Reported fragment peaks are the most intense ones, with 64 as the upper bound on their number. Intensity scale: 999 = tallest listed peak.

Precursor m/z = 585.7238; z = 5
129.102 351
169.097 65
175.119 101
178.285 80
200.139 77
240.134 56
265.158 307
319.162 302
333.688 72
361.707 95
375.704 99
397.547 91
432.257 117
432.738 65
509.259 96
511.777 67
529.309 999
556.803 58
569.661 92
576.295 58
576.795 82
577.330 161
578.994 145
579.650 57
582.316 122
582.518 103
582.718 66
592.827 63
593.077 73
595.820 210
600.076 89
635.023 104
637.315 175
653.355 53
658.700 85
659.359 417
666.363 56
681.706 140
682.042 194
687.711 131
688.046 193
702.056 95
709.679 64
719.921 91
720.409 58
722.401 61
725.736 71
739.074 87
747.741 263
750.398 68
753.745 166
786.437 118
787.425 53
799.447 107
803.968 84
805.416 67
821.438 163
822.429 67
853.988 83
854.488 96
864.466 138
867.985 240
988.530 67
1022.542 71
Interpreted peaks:
ion	m/z
y1	175.119
y4	432.257
y5	529.309
y5^2	265.158
y6	666.363
y6^2	333.688
y8	864.466
y8^2	432.738
y10	1022.542
y10^2	511.777
y12^2	595.820
y12^3	397.547
y16^2	805.416
y19^2	988.530
y19^3	659.359
y20^3	702.056
y21^3	725.736
b5	509.259
b6	637.315
b6^2	319.162
b7	750.398
b7^2	375.704
b8	821.438
b15^2	799.447
b16^2	867.985
b16^3	578.994
b18^3	635.023
b19^3	658.700
b20^3	687.711
b22^3	753.745
a7	722.401
prec-NH3^5	582.316
internal PA	169.097
internal AK	200.139
internal PAA	240.134
prec-NH3^5 iso1	582.518
prec-NH3^5 iso2	582.718
b20^3 iso1	688.046
Leading candidate: RGHSAQIAKPIRPGQHPAASPTHPGTVR
Assignment confidence: 0.99
Elemental formula: C126H206N46O35 | Calculated monoisotopic mass: 2923.5754 Da | Mass error: +2.5 ppm | Backbone bonds with an ion: 15 of 27 | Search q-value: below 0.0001 | Protein's organism: Mus musculus

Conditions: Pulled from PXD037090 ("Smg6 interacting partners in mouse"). Organism(s): Mus musculus. Adult mouse testis lysate in nondenaturing buffer; IP with anti-SMG6, anti-SMG7 or rabbit IgG on Dynabeads Protein G; washed; nanoLC (C18, 30 min gradient) Orbitrap MS with HCD data-dependent acquisition. Conditions of this sample: material: chromatoid body from testis; genotype: Smg6 germ-cell conditional knockout (Ngn3-Cre); extract: DDX4 immunoprecipitation (chromatoid body isolation). Enzymatic digestion was performed using trypsin. Setup: LTQ Orbitrap Elite, HCD.